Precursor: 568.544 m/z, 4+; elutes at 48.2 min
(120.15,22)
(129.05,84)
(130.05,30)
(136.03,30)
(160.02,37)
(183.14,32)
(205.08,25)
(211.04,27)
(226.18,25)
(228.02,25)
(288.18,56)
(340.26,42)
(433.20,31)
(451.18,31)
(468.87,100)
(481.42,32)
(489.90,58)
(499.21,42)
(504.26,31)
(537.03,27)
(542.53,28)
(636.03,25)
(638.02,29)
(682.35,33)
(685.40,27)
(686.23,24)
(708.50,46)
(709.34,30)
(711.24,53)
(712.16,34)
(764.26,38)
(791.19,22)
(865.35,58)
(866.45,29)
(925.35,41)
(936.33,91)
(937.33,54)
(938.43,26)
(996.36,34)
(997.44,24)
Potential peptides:
1) MTANTHLLNPLEPQNAEHLK 0.90
Formula: C98H159N29O31S
Matched intensity: 32%
Bond coverage: 3 of 19
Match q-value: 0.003
Residues whose order the peaks leave open: M1-N9, P10-E12, P13-Q14, N15-K20
Peak labels:
* 129.05 = y1-H2O
* 205.08 = a2
* 468.87 = y8^2
* 638.02 = y11^2 or b6-H2O
* 711.24 = y6
* 936.33 = y8
* 937.33 = y8 M+1
* 996.36 = b9
* 997.44 = b9 M+1

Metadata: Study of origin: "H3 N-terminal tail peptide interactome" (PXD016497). Material from Xenopus laevis was analysed. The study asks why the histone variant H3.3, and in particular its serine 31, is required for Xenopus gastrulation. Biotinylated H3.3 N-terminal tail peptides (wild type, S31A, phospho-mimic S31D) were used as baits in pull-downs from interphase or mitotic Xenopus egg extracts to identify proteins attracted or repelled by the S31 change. Sample details: material: egg extract; extract: biotinylated H3.3 N-terminal tail peptide pull-down, streptavidin beads. Proteins were proteolysed with trypsin. Mass spectrometer Orbitrap Fusion, fragmentation HCD. Expect fragment mass errors of up to 0.5 m/z.